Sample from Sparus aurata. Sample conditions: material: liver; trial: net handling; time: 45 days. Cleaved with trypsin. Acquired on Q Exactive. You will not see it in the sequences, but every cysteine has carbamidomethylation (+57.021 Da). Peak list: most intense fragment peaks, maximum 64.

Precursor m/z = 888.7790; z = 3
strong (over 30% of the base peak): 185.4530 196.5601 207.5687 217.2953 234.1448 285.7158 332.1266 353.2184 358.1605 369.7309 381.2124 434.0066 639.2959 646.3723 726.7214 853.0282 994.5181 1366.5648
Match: [-17.0265]-QAVVEEMEAVFVQNLNYAADILSK 60%
Precursor neutral mass: 2663.315 Da
Peak annotations: 234.1448 -> y2; 332.1266 -> int. MEA; 353.2184 -> a4; 358.1605 -> int. VEE; 381.2124 -> b4; 639.2959 -> b6; 646.3723 -> y6; 994.5181 -> y9